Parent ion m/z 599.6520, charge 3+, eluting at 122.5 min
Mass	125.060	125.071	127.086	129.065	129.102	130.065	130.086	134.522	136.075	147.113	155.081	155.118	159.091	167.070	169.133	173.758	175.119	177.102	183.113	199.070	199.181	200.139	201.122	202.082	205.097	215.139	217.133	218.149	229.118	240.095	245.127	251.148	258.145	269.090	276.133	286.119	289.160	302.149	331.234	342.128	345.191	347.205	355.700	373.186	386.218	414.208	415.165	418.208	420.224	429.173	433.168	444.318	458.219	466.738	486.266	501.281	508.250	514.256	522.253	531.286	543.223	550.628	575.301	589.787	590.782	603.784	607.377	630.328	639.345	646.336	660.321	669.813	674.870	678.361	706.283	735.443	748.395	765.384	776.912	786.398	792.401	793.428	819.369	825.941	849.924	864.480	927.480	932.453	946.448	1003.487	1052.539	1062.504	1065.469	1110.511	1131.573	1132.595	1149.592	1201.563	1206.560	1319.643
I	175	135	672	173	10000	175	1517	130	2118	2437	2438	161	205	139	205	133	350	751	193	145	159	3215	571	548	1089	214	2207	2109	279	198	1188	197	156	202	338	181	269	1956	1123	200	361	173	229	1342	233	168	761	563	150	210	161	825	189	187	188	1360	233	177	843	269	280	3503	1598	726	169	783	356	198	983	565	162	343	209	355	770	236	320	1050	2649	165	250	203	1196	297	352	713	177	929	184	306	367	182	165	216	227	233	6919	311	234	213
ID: FPGFAKPGMEQYLLAK, confident, 99%
Molecular formula: C86H129N19O21S
Precursor error: +0.6 ppm
Share of listed intensity explained: 76%
Backbone bonds with an ion: 14 of 15
Residues the ladder does not order: G8-M9
Peaks accounted for:
127.086  internal PG-CO
129.102  y1-H2O
130.086  y1-NH3
136.075  Imm-Y
147.113  y1
155.081  internal PG
177.102  internal GF-CO
200.139  y2-H2O
201.122  y2-NH3
205.097  internal GF
217.133  a2
218.149  y2
245.127  b2
276.133  internal GFA
286.119  internal PGM
302.149  b3
331.234  y3
347.205  internal FAK
373.186  internal PGFA
415.165  internal PGME
444.318  y4
501.281  internal PGFAK
543.223  internal PGMEQ
550.628  y15 3+
575.301  y10 2+
607.377  y5
630.328  b6-H2O
639.345  y11 2+
674.870  y12 2+
706.283  internal PGMEQY
735.443  y6
748.395  y13 2+
776.912  y14 2+
864.480  y7
1052.539  y9
1062.504  b10
1131.573  y10-H2O
1149.592  y10

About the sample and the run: Organism of origin: Mus musculus. Conditions of this sample: strain: Pkd1 flox/flox; Pax8rtTA; TetOCre; material: primary kidney cell culture; extract: anti-Anks3 immunoprecipitate, 75 kDa gel band. The enzyme used for digestion was trypsin. Run on Q Exactive Plus.